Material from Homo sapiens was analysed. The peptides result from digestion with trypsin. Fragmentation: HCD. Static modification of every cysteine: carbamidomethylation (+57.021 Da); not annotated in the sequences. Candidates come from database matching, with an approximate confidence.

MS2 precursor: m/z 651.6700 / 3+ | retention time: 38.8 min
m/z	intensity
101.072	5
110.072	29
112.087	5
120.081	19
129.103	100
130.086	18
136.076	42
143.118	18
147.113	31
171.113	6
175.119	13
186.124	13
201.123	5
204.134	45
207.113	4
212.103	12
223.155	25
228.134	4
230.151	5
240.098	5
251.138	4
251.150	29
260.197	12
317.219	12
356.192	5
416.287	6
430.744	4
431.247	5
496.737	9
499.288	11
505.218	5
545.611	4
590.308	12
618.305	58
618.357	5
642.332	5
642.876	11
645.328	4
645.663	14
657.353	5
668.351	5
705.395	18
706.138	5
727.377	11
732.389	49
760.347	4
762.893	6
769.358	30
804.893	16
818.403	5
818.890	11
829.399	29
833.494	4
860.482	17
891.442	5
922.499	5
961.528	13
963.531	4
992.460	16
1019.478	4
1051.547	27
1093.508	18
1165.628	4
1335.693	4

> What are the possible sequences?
{"RSCTLPNYTKGSGDVLGK": 0.99}

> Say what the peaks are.
147.11 (y1 +K), 204.13 (y2 +G), 317.22 (y3 +L), 416.29 (y4 +V), 732.39 (y8), 860.48 (y9 +K), 430.74 (y9^2), 961.53 (y10 +T), 1335.69 (y13 +PNY), 668.35 (y13^2), 505.22 (b4), 618.31 (b5 +L), 829.40 (b7 +PN), 992.46 (b8 +Y), 496.74 (b8^2), 1093.51 (b9 +T), 769.36 (b14^2), 818.89 (b15^2 +V), 129.10 (y1-H2O), 130.09 (y1-NH3), 186.12 (y2-H2O), 657.35 (y7-H2O), 760.35 (b14-H2O^2), 590.31 (a5), 645.66 (precursor-H2O^3), 143.12 (internal-LG-CO), 171.11 (internal-LG), 212.10 (internal-PN), 230.15 (internal-TK), 112.09 (immonium R-NH3), 136.08 (immonium Y)

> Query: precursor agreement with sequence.
The m/z should be 651.6668 in theory, so the error is +4.9 ppm.